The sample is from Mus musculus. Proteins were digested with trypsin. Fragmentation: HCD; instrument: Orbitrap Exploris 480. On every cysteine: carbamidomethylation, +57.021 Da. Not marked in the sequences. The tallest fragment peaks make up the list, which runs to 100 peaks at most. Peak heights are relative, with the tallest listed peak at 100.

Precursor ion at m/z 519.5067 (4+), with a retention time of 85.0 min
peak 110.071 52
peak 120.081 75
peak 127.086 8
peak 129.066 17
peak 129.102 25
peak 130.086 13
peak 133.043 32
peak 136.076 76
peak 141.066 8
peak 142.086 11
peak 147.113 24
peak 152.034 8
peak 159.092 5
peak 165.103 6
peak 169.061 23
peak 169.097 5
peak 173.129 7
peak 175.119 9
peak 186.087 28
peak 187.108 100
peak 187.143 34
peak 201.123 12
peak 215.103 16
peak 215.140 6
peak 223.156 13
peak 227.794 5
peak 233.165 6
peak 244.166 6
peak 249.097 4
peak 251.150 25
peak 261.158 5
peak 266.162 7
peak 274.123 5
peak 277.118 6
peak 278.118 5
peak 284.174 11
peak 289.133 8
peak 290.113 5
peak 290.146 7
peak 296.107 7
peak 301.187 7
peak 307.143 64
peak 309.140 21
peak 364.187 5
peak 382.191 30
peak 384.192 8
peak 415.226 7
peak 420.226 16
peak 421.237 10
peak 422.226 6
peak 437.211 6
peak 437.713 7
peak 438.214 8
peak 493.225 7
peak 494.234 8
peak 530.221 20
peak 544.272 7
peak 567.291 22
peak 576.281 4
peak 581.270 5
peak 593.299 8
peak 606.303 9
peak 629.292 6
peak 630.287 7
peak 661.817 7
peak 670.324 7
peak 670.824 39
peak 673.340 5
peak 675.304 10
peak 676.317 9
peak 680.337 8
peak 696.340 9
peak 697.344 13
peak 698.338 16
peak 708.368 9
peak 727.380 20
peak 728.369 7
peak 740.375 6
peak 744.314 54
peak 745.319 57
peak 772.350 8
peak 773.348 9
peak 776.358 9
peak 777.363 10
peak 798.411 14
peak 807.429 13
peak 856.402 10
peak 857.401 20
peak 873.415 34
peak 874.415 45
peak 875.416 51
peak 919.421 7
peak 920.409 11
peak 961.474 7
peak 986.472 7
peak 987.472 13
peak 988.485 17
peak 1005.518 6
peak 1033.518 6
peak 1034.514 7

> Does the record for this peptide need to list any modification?
None to report.

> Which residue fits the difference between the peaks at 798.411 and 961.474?
It works out to 163.063, which fits tyrosine (Y) (residue mass 163.063).

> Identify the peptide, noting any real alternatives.
- TIQHVEVFCYASQDLHK [99%]

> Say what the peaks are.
[(110.07, "imm. H"), (120.08, "imm. F"), (129.10, "y(1)-H2O"), (130.09, "y(1)-NH3"), (133.04, "imm. C(cam)"), (136.08, "imm. Y"), (147.11, "y(1)"), (187.14, "a(2)"), (215.14, "b(2)"), (266.16, "y(2)-H2O"), (284.17, "y(2)"), (364.19, "y(6)^2"), (494.23, "internal QHVE"), (630.29, "b(10)-H2O^2"), (708.37, "b(6)"), (727.38, "y(6)"), (773.35, "b(13)-H2O^2"), (798.41, "y(7)"), (807.43, "b(7)"), (961.47, "y(8)"), (987.47, "y(16)^2")]
Probably co-isolated: DVEREDIEFICK (3+, m/z 518.25): b(2) 215.10, y(2) 307.14, y(3) 420.23, b(5) 629.29, y(5) 696.34, b(6) 744.31, b(7) 857.40